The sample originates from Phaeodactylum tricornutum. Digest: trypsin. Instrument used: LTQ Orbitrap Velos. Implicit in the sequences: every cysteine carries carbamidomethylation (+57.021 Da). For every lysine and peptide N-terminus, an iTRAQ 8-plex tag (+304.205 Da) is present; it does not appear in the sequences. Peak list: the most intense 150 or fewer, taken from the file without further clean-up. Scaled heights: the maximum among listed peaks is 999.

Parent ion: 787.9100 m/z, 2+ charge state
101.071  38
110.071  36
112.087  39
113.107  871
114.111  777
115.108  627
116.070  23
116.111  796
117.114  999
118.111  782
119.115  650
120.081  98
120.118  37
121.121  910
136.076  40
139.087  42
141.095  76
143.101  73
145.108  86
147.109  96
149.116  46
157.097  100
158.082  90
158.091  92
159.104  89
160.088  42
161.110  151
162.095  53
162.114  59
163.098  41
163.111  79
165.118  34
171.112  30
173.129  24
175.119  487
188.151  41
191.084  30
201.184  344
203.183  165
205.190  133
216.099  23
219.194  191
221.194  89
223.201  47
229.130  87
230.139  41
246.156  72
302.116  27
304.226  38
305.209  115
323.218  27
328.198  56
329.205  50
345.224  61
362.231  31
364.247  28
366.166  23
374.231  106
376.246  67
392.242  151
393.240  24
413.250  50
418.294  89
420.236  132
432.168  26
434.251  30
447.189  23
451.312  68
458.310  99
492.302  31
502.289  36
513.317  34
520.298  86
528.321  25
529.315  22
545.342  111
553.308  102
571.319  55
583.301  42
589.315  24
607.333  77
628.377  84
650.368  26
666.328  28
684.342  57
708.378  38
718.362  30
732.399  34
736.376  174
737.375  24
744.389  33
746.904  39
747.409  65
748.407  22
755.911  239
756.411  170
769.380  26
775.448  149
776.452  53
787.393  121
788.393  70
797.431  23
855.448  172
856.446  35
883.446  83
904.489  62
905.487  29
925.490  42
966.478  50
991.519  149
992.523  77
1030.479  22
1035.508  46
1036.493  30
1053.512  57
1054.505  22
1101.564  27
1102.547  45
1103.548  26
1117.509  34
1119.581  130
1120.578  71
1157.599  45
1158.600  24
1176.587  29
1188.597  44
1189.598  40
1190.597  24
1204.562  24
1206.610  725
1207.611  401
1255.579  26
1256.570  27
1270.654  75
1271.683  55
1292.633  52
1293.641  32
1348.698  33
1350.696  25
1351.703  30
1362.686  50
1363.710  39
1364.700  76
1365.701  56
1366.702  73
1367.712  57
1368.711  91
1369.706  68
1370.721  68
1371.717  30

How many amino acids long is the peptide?
Its length is 11 residues.

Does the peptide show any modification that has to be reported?
Yes. To be listed: oxidation on M6.

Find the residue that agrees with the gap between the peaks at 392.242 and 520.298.
A gap of 128.056 fits glutamine (Q), residue mass 128.059.

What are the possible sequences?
{"SQSEFM[Oxidation]SIVAR": "99%"}

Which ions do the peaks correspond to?
Q immonium at 101.071, R-NH3 immonium at 112.087, reporter at 113.107, reporter at 114.111, reporter at 115.108, reporter at 116.111, reporter at 117.114, reporter at 118.111, reporter at 119.115, reporter at 120.118, reporter at 121.121, y1-NH3 at 158.091, y1 at 175.119, y2-NH3 at 229.130, y2 at 246.156, y3-NH3 at 328.198, y3 at 345.224, a1 at 364.247, b1 at 392.242, y4 at 458.310, a2 at 492.302, b2-H2O at 502.289, b2 at 520.298, y5-NH3 at 528.321, y5 at 545.342, b3-H2O at 589.315, b3 at 607.333, y6-CH4SO at 628.377, a4 at 708.378, b4-H2O at 718.362, b4 at 736.376, b4 13C at 737.375, parent-CH4SO^2 at 755.911, parent-CH4SO^2 13C at 756.411, y7-CH4SO at 775.448, y7-CH4SO 13C at 776.452, a5 at 855.448, a5 13C at 856.446, b5 at 883.446, y8-CH4SO at 904.489, y8-CH4SO 13C at 905.487, b6-CH4SO at 966.478, y9-CH4SO at 991.519, y9-CH4SO 13C at 992.523, b6 at 1030.479, b7-CH4SO at 1053.512, b7 at 1117.509, y10-CH4SO at 1119.581, y10-CH4SO 13C at 1120.578